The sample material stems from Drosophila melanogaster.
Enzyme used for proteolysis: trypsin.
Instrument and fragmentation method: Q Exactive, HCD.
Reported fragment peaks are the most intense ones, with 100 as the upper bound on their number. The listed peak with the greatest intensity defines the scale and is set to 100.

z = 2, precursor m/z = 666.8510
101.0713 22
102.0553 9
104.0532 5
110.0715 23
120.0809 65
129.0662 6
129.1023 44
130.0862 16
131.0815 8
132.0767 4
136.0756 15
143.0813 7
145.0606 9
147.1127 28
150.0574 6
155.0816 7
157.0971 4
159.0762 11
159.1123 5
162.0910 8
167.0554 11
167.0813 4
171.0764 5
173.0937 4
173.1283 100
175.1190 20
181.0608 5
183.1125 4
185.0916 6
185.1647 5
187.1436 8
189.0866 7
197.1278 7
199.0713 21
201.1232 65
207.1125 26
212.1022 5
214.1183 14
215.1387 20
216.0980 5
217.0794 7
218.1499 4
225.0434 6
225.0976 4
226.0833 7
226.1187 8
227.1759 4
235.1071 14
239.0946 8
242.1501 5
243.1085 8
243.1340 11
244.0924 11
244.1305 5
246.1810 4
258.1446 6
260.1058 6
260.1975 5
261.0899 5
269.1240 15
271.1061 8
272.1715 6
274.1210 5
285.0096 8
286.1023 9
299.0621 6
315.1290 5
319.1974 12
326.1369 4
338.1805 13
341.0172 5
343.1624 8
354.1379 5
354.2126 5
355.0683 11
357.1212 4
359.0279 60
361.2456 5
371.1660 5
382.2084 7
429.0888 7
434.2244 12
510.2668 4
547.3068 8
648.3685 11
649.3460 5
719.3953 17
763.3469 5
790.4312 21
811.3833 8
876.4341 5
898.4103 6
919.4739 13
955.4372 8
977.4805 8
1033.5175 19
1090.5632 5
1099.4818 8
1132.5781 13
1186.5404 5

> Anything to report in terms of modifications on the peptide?
No modification to report.

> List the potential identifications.
1. TVVNEAATLDTAK (confidence 0.99)

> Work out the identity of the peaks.
102.0553  immonium E
129.1023  y1-H2O+
130.0862  y1-NH3+
147.1127  y1+
173.1283  a2+
183.1125  b2-H2O+
201.1232  b2+
218.1499  y2+
226.1187  internal-AAT-H2O
244.1305  internal-AAT
315.1290  internal-NEA
319.1974  y3+
343.1624  internal-VNE
434.2244  y4+
547.3068  y5+
719.3953  y7+
790.4312  y8+
919.4739  y9+
1033.5175  y10+
1132.5781  y11+